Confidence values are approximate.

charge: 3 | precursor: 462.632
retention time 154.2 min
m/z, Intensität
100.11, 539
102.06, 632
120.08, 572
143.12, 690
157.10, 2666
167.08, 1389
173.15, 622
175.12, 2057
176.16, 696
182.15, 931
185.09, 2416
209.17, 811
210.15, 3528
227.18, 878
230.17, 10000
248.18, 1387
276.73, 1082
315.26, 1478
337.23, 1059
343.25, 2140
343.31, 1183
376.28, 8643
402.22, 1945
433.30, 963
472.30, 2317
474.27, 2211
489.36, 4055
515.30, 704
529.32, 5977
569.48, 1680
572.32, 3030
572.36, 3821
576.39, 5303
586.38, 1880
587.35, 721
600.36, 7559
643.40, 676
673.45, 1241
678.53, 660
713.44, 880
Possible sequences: {"[TMT6plex]-IEGALPSIK[TMT6plex]": "very high"}
Modifications: a TMT 6/10/11-plex tag on the N-terminus and a TMT 6/10/11-plex tag on K9; Formula: C58[13C]8H114N12[15N]2O17; Theoretical neutral mass: 1384.8695 Da; Intensity explained: 68%; Bonds covered: 8 of 8; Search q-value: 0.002; Neutral mass: 1384.874 Da
Annotated peaks: Imm-E at 102.06 | internal-PS-CO at 157.10 | internal-PS-H2O at 167.08 | internal-PS at 185.09 | cleaved tag at 230.17 | a1 at 315.26 | y4^2 at 337.23 | b1 at 343.25 | y1 at 376.28 | b2 at 472.30 | y2 at 489.36 | b3 at 529.32 | a4 at 572.36 | y3 at 576.39 | b4 at 600.36 | y4 at 673.45 | b5 at 713.44

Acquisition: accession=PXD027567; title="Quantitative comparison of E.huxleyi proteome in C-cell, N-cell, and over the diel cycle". The origin of the sample is Emiliania huxleyi. The enzyme used for digestion was trypsin. Instrument and fragmentation method: Q Exactive HF, HCD.